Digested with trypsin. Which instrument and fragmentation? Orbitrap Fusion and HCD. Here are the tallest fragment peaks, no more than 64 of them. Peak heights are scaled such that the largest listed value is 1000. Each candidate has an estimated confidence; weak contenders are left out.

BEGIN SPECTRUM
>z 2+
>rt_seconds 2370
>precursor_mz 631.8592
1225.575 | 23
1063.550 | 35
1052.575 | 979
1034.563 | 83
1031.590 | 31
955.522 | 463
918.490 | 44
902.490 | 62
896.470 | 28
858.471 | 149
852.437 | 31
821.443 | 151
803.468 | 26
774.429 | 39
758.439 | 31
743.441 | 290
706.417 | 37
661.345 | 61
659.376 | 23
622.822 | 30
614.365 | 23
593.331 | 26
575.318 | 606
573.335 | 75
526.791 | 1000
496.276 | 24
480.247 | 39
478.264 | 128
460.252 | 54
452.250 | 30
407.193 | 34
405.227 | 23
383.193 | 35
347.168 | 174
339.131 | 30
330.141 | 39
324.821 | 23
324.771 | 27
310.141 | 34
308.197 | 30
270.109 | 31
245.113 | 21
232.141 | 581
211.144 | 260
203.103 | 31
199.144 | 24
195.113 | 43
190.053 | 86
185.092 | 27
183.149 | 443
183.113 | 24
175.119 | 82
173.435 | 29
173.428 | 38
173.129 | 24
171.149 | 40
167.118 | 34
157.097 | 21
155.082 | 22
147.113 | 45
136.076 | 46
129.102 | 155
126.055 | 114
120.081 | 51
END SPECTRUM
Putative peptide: LPPPDGILIN[+0.9840]GR (firm)
Modifications: deamidation on N10
Elemental formula: C57H95N15O17
Monoisotopic mass: 1261.7030 Da
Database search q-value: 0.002
Fragment ions:
175.119,y1+
232.141,y2+
347.168,y3+
460.252,y4+
573.335,y5+
743.441,y7+
858.471,y8+
955.522,y9+
478.264,y9++
1052.575,y10+
526.791,y10++
575.318,y11++
211.144,b2+
308.197,b3+
803.468,b8+
330.141,y3-NH3+
1034.563,y10-H2O+
183.149,a2+
167.118,internal-PP-CO
195.113,internal-PP
270.109,internal-PDG
310.141,internal-PPD
383.193,internal-PDGI
407.193,internal-PPPD
480.247,internal-PPDGI
496.276,internal-PDGIL
593.331,internal-PPDGIL